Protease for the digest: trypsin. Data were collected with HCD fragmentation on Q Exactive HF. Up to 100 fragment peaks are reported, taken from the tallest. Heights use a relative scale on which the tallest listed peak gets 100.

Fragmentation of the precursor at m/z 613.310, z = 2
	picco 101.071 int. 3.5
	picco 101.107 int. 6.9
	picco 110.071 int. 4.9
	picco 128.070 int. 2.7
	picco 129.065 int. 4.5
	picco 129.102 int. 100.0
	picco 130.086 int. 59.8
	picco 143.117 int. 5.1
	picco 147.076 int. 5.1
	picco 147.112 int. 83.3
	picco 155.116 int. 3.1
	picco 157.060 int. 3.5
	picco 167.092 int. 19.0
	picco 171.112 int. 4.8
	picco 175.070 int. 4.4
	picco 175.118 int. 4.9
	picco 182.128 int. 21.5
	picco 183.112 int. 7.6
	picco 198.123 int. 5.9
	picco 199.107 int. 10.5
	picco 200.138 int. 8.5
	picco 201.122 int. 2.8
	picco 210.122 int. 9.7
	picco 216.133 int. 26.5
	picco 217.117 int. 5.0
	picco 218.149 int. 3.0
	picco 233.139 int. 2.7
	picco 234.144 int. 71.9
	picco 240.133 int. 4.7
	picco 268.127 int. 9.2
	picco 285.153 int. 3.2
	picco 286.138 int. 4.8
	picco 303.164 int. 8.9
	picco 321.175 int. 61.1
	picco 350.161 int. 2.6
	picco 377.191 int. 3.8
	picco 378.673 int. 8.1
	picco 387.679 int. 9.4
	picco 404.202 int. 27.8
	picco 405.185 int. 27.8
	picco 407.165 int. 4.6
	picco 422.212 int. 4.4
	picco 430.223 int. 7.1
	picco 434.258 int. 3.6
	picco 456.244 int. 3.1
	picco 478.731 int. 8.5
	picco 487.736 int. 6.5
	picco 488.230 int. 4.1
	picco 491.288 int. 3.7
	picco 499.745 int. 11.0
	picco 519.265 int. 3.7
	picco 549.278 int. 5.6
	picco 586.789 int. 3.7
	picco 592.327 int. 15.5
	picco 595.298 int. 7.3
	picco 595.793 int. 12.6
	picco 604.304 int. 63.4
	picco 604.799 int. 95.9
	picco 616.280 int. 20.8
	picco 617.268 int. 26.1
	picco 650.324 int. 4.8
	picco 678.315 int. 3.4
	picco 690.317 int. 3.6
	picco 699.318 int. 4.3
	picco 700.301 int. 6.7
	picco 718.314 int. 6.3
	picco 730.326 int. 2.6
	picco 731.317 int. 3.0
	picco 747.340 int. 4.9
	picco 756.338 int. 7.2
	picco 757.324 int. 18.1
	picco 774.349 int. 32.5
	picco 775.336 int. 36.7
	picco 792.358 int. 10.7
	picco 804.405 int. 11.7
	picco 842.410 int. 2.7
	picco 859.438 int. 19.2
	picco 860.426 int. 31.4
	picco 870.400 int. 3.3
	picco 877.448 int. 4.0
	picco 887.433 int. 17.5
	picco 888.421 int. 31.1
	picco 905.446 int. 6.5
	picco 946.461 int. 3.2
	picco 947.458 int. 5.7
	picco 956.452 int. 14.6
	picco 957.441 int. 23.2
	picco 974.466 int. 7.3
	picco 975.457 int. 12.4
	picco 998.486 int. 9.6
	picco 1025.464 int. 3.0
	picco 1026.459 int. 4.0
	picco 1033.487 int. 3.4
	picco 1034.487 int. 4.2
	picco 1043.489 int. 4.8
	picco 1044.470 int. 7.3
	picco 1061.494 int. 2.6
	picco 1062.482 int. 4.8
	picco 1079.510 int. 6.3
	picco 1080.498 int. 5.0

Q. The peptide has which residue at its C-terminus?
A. Lysine, i.e. K.

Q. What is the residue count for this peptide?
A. 11 residues.

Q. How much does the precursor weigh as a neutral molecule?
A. 1224.605 Da [(m/z − 1.00728) × 2].

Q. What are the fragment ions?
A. 147.11 (y1 +K) | 234.14 (y2 +S) | 321.18 (y3 +S) | 434.26 (y4 +I) | 592.33 (y6 +TG) | 804.41 (y8 +PD) | 998.49 (y9 +H[Carbamidomethyl]) | 499.75 (y9 2+) | 549.28 (y10 2+ +V) | 422.21 (b3 +QVH[Carbamidomethyl]) | 519.27 (b4 +P) | 792.36 (b7 +DTG) | 905.45 (b8 +I) | 1079.51 (b10 +SS) | 129.10 (y1-H2O) | 130.09 (y1-NH3) | 216.13 (y2-H2O) | 217.12 (y2-NH3) | 303.16 (y3-H2O) | 210.12 (b2-H2O) | 404.20 (b3-H2O) | 405.19 (b3-NH3) | 616.28 (b5-H2O) | 617.27 (b5-NH3) | 718.31 (b6-NH3) | 774.35 (b7-H2O) | 775.34 (b7-NH3) | 387.68 (b7-H2O 2+) | 887.43 (b8-H2O) | 888.42 (b8-NH3) | 974.47 (b9-H2O) | 975.46 (b9-NH3) | 487.74 (b9-H2O 2+) | 488.23 (b9-NH3 2+) | 1061.49 (b10-H2O) | 1062.48 (b10-NH3) | 101.07 (a1) | 200.14 (a2) | 877.45 (a8) | 604.30 (parent-H2O 2+) | 604.80 (parent-NH3 2+) | 143.12 (GI-CO internal) | 147.08 (SS-CO internal) | 157.06 (SS-H2O internal) | 171.11 (GI internal) | 175.07 (SS internal) | 183.11 (IS-H2O internal) | 201.12 (IS internal) | 407.17 (H[Carbamidomethyl]PD internal) | 101.11 (imm K) | 110.07 (imm H)

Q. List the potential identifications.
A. QVH[Carbamidomethyl]PDTGISSK
P(correct): 0.90
Lower-ranked matches: none

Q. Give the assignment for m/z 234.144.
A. m/z 234.144 is due to y2, that is, the last 2 residues (SK), charge 1+.